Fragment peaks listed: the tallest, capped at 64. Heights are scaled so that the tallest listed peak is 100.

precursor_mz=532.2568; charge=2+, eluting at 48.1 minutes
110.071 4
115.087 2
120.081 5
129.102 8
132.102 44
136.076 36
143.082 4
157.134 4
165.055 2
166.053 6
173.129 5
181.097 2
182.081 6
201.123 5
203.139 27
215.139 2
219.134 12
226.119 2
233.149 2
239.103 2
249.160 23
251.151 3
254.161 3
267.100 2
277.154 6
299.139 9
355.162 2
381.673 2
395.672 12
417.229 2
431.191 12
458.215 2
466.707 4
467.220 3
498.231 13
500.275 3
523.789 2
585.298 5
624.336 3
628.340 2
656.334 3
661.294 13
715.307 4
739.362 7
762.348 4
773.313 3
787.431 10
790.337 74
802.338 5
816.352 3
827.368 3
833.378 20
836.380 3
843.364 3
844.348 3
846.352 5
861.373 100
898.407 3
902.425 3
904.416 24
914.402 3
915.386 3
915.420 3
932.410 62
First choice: RPEDYEAAL, 99%
Modified residues: none; Error: +0.8 ppm; Protein match: 1,4-alpha-glucan-branching enzyme (GBE1, Q04446); Residues: 10-18; Taxon: Homo sapiens; Observed mass: 1062.499 Da; Residues whose order the peaks leave open: R1-P2, E3-D4
Peak identities:
110.071 4 ?
115.087 2 internal AA-CO
120.081 5 ?
129.102 8 ?
132.102 44 y1+
136.076 36 imm(Y)
143.082 4 internal AA
157.134 4 ?
165.055 2 ?
166.053 6 ?
173.129 5 ?
181.097 2 ?
182.081 6 ?
201.123 5 ?
203.139 27 y2+
215.139 2 ?
219.134 12 ?
226.119 2 ?
233.149 2 ?
239.103 2 ?
249.160 23 ?
251.151 3 ?
254.161 3 b2+
267.100 2 ?
277.154 6 ?
299.139 9 ?
355.162 2 ?
381.673 2 ?
395.672 12 b6++
417.229 2 ?
431.191 12 b7++
458.215 2 ?
466.707 4 b8++
467.220 3 ?
498.231 13 b4+
500.275 3 ?
523.789 2 ?
585.298 5 ?
624.336 3 ?
628.340 2 ?
656.334 3 ?
661.294 13 b5+
715.307 4 ?
739.362 7 ?
762.348 4 ?
773.313 3 b6-NH3+
787.431 10 ?
790.337 74 b6+
802.338 5 ?
816.352 3 ?
827.368 3 ?
833.378 20 a7+
836.380 3 ?
843.364 3 b7-H2O+
844.348 3 b7-NH3+
846.352 5 ?
861.373 100 b7+
898.407 3 ?
902.425 3 ?
904.416 24 a8+
914.402 3 b8-H2O+
915.386 3 b8-NH3+
915.420 3 ?
932.410 62 b8+

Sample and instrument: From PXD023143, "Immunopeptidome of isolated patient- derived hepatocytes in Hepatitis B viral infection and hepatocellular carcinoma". The sample under study is from Homo sapiens. Which protease was used? None; the peptides were measured undigested. Tandem mass spectra were obtained on Orbitrap Fusion Lumos by means of HCD fragmentation.